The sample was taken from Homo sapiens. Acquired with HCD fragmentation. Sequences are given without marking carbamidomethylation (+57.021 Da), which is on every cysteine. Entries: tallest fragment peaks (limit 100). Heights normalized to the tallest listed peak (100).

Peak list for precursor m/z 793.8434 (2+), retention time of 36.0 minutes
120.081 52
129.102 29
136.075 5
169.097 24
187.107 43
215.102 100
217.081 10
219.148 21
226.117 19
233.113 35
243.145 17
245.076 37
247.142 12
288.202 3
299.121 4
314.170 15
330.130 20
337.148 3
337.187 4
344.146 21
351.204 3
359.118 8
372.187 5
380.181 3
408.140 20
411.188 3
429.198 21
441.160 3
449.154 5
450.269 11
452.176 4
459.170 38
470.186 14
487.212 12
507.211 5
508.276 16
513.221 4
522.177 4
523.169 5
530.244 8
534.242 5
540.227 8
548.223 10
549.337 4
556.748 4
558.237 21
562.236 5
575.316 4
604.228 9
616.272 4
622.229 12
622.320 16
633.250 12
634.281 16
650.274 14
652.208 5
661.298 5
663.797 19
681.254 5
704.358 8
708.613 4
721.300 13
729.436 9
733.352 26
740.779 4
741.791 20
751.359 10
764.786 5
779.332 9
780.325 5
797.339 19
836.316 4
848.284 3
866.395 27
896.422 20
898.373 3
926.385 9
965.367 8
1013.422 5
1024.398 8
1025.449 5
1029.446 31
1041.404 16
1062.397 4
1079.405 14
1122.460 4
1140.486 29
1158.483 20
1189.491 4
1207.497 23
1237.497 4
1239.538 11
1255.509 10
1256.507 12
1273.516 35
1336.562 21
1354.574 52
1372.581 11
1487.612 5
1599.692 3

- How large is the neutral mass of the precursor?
  1585.672 Da, where the mass equals 2 times (m/z − 1.00728).

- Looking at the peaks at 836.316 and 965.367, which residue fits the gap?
  The gap comes to 129.051. The residue that fits is glutamate (E), residue mass 129.043.

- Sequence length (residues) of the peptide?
  Residue count: 13.

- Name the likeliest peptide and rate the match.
  VDVDEYDENKFVD
Probability correct: 0.99
Alternative assignments: none

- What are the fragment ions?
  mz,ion
120.081,F immonium
136.075,Y immonium
187.107,a2
215.102,b2
217.081,internal DE-CO
219.148,internal FV-CO
233.113,y2
243.145,internal NK
245.076,internal DE
247.142,internal FV
314.170,b3
330.130,internal DVD
344.146,internal VDE
359.118,internal DEN
372.187,internal ENK
380.181,y3
408.140,internal DEY
411.188,b4-H2O
429.198,b4
459.170,internal DVDE
487.212,internal DENK
508.276,y4
522.177,internal YDEN
530.244,a5
540.227,b5-H2O
558.237,b5
622.320,y5
721.300,b6
733.352,y6-H2O
751.359,y6
836.316,b7
866.395,y7
965.367,b8
1029.446,y8
1062.397,b9-NH3
1079.405,b9
1140.486,y9-H2O
1158.483,y9
1189.491,b10-H2O
1207.497,b10
1255.509,y10-H2O
1256.507,y10-NH3
1273.516,y10
1336.562,b11-H2O
1354.574,b11
1372.581,y11
1487.612,y12

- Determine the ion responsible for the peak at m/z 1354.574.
  At m/z 1354.574 the ion is b11, which denotes the first 11 residues (VDVDEYDENKF), charge 1+.

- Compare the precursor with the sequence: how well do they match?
  m/z (calc) = 793.8465; error = -3.9 ppm.

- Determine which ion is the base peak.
  m/z 215.102 represents b2, namely the first 2 residues (VD), charge 1+.

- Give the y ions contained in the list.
  y2, y3, y4, y5, y6, y7, y8, y9, y10, y11 and y12.